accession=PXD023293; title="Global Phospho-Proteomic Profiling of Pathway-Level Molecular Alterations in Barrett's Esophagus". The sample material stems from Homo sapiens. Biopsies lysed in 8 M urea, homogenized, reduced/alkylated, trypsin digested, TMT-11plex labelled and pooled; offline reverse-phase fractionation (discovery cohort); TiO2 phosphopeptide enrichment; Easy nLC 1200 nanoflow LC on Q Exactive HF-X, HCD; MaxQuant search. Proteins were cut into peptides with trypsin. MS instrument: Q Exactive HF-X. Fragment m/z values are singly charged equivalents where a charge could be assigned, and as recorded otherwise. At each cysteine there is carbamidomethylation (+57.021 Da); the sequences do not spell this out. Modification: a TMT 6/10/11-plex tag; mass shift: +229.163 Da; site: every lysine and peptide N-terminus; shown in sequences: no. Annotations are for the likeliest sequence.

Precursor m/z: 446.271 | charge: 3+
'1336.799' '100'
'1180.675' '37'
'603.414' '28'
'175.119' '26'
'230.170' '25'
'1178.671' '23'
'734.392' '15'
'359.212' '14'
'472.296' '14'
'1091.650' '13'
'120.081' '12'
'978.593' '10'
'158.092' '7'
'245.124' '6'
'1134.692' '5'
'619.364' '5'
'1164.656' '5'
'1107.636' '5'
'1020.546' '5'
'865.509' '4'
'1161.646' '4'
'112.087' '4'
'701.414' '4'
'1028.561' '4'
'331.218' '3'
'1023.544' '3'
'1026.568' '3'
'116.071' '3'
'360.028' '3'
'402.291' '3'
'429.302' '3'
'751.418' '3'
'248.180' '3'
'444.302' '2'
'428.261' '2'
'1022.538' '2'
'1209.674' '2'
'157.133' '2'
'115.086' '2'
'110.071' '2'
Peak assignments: 112.087 immonium R-NH3, 120.081 immonium F, 158.092 y1-NH3, 175.119 y1, 230.170 cleaved tag, 331.218 a1, 359.212 b1, 444.302 a2, 472.296 b2, 603.414 y3, 619.364 b3, 701.414 y4-NH3, 734.392 b4, 865.509 y5, 978.593 y6, 1091.650 b5, 1336.799 parent
Peptide candidates:
1) EIFDKAR | confident, 99%
Modifications: only the fixed ones | Theoretical neutral mass: 1335.7916 Da | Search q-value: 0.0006 | Protein match: Transitional endoplasmic reticulum ATPase (VCP, P55072) | Measured neutral mass: 1335.791 Da | Residues whose order the peaks leave open: none